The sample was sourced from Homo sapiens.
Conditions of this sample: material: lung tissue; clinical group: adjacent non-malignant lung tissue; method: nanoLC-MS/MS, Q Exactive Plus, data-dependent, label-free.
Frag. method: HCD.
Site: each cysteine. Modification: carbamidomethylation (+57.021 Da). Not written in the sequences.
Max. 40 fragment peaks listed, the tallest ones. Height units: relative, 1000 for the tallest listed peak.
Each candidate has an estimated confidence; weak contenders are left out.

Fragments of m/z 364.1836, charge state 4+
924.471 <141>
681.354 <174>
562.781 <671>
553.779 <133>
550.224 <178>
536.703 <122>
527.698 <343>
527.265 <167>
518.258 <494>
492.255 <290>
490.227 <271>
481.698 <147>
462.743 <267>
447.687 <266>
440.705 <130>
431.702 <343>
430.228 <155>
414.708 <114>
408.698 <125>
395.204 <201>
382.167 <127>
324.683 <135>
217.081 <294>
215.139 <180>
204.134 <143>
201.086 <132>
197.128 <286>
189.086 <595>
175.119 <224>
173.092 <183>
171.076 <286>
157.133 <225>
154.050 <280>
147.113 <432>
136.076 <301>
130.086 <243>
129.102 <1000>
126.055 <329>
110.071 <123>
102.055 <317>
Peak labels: 147.113 y1; 681.354 y5; 924.471 y7; 462.743 y7^2+; 527.265 y8^2+; 562.781 y9^2+; 217.081 b2; 129.102 y1-H2O; 130.086 y1-NH3; 518.258 y8-H2O^2+; 553.779 y9-H2O^2+; 189.086 a2; 102.055 imm. E; 136.076 imm. Y
Peptide matches:
#1 SELAEDKENYKK (0.99)
Mods: none
Formula: C62H100N16O24
Bonds covered: 6 of 11
From protein: Heat shock protein HSP 90-beta (HSP90AB1, P08238)
Protein positions: 417-428
Species: Homo sapiens
Precursor neutral mass: 1452.705 Da
Residues the ladder does not order: S1-E2, D6-K7, E8-K11